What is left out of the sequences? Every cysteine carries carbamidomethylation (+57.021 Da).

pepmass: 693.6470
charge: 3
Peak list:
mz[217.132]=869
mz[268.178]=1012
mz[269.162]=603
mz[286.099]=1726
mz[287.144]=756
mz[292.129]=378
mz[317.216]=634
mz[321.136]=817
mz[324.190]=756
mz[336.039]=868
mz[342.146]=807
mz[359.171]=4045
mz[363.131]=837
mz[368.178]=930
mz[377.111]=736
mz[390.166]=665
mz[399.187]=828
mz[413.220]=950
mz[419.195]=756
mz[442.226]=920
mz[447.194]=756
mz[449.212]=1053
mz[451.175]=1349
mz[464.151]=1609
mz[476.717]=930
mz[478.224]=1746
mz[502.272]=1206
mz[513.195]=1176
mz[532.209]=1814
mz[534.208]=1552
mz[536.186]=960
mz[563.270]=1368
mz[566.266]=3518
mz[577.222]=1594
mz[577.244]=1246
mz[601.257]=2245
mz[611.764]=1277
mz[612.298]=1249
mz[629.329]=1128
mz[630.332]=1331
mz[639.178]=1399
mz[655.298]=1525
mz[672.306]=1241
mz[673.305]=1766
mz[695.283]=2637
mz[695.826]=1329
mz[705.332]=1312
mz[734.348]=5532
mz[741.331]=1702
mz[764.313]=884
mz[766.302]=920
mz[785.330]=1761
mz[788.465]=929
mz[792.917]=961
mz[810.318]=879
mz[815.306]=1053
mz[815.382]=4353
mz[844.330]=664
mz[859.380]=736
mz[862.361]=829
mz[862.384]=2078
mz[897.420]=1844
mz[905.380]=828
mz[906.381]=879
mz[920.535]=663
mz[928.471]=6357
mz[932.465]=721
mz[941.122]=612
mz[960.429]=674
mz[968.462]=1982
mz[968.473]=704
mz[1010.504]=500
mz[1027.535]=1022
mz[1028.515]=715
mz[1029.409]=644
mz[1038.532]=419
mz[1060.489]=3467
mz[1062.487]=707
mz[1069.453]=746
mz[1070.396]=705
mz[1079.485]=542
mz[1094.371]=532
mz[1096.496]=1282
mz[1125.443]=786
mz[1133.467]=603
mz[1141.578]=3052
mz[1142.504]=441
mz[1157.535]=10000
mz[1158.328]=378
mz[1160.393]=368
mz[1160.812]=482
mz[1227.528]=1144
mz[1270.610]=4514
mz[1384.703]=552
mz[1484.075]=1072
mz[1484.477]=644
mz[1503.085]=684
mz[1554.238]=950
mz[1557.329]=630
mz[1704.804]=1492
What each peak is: 734.348 (y6) | 897.420 (y7 +Y) | 449.212 (y7 2+) | 1060.489 (y8 +Y) | 1157.535 (y9 +P) | 1270.610 (y10 +L) | 359.171 (y6-NH3 2+) | 862.384 (b15-H2O 2+) | 292.129 (a3) | 377.111 (internal-SEC)
Rank 1: TMSSECLLPYYTAHSYR
Posterior probability: 90%
Runners-up: none found
Elemental formula: C91H135N23O29S2
Calculated monoisotopic mass: 2077.9237 Da
Share of listed intensity explained: 24%
Cleavages seen: 5 of 16
Species: Mus musculus
Measured neutral mass: 2077.919 Da

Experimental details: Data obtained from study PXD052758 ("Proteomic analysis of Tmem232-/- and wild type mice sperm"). Sample from Mus musculus. Cleavage enzyme: trypsin. For these measurements the instrument was timsTOF Pro. These are deconvoluted peaks, so an ion of higher charge, the precursor included, can appear at its 1+ m/z.